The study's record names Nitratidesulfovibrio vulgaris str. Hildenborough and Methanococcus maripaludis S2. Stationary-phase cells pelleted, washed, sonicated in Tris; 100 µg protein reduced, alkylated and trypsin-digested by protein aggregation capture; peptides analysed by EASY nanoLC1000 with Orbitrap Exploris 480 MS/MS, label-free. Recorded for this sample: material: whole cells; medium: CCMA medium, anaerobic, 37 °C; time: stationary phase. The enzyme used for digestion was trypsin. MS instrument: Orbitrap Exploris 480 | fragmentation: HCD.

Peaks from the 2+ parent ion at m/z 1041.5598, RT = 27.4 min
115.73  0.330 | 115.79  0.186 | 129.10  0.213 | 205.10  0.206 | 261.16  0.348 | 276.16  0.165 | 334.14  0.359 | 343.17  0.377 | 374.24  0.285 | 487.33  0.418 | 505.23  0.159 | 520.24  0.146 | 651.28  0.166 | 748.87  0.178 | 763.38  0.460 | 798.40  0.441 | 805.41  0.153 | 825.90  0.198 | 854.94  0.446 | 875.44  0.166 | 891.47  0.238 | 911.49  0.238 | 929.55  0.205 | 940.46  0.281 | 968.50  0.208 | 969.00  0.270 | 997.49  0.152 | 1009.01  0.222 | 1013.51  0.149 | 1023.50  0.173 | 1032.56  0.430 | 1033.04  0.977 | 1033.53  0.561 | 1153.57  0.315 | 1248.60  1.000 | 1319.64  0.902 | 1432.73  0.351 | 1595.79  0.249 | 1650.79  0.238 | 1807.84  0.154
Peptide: RADGSYIKFDSNAAVLLNK, probability 0.99
Molecular formula: C92H148N26O29; Theoretical neutral mass: 2081.0906 Da; Precursor error: +7.0 ppm; Bonds covered: 9 of 18; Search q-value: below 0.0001; Organism: Nitratidesulfovibrio vulgaris; Observed mass: 2081.105 Da; Order taken from the database: R1-D3, G4-I7, F9-D10, S11-A14
Explained peaks:
129.10: y1-H2O
261.16: y2
343.17: b3
374.24: y3
487.33: y4
748.87: b14²⁺
763.38: b7
798.40: b15²⁺
854.94: b16²⁺
891.47: b8
911.49: b17²⁺
929.55: y9
968.50: b18²⁺
969.00: b18²⁺ M+1
1032.56: precursor-H2O²⁺
1033.04: precursor-NH3²⁺
1153.57: b10
1595.79: b15
Probably mixed in: GFEVSMIAPNNRYVNDEK (2+, m/z 1042.01): b2 205.10, y2 276.16, b3 334.14, y4 505.23, b5 520.24, b6 651.28, y10 1248.60, y11 1319.64, y12 1432.73, y14 1650.79, b16 1807.84